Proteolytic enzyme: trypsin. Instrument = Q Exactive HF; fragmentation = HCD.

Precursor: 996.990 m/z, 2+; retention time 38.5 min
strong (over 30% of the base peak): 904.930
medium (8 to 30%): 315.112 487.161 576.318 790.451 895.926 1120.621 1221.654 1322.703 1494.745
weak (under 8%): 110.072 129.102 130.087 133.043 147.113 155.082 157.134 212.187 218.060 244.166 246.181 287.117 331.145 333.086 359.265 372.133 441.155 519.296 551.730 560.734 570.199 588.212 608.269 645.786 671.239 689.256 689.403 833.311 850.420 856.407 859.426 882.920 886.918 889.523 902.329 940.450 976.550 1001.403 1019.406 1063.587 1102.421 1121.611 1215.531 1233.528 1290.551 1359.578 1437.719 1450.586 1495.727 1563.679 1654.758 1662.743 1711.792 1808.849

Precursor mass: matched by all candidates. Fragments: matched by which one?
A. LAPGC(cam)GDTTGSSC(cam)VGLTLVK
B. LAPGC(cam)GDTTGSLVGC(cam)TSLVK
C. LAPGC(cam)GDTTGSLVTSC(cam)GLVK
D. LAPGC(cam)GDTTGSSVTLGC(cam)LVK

Best fit: D
Matching b and y ions: 17 for A, 16 for B, 17 for C and 19 for D.

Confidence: 99%
Peak annotations:
129.102  y1-H2O
130.087  y1-NH3
133.043  Imm-C(cam)
147.113  y1
155.082  int PG
157.134  a2
218.060  int GC(cam)
246.181  y2
315.112  int PGC(cam)
331.145  int LGC(cam)
333.086  int C(cam)GD
359.265  y3
372.133  int PGC(cam)G
487.161  int PGC(cam)GD
519.296  y4
576.318  y5
588.212  int PGC(cam)GDT
689.403  y6
790.451  y7
856.407  y17^2
889.523  y8
895.926  y18-H2O^2
904.930  y18^2
940.450  y19^2
976.550  y9
1063.587  y10
1221.654  y12
1322.703  y13
1437.719  y14
1494.745  y15
1711.792  y17
1808.849  y18